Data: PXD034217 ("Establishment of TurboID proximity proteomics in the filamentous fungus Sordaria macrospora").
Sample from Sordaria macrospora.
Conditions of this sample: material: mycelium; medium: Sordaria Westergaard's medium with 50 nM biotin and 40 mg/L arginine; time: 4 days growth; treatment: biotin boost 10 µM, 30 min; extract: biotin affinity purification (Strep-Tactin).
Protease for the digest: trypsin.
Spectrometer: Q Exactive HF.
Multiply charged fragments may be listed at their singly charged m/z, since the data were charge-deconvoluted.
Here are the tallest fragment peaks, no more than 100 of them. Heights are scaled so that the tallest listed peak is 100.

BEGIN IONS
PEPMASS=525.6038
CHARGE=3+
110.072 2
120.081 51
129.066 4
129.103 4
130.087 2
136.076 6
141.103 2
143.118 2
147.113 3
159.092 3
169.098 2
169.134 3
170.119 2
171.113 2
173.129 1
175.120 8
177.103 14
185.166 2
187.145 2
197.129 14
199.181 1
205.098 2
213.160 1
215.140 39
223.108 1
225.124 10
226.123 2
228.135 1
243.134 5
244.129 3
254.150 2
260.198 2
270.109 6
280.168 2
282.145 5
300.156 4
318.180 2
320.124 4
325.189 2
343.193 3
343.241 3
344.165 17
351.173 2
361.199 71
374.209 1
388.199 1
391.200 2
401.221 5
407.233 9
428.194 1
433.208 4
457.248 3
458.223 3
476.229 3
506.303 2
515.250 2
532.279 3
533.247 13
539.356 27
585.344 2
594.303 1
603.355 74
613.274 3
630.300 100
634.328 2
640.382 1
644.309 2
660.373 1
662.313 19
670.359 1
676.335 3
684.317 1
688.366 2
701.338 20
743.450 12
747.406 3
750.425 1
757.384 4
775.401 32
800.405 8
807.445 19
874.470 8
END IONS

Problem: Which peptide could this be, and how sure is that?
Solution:
1. DKVN[+0.9840]GFLVAPGDWR: secure, 99%

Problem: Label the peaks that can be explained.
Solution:
ion	m/z
imm. F	120.081
int(AP-28)	141.103
int(VA-28)	143.118
imm. W	159.092
int(AP)	169.098
int(VA)	171.113
y1	175.120
int(GF-28)	177.103
int(LV-28)	185.166
int(GF)	205.098
int(LV)	213.160
b2-18	226.123
b2	244.129
int(PGD)	270.109
int(GFL)	318.180
int(N[+0.9840]GF)	320.124
b3-18	325.189
b3	343.193
y6(2+)	351.173
y2	361.199
b7(2+)	388.199
int(N[+0.9840]GFL)	433.208
y8(2+)	457.248
b4	458.223
y3	476.229
b5	515.250
y4	533.247
y5-17	613.274
y5	630.300
b6-18	644.309
b6	662.313
y6-17	684.317
y6	701.338
a7	747.406
b7-18	757.384
b7	775.401
y7	800.405
b8	874.470

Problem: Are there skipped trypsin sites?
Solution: The chain stayed uncut after K2, which makes 1.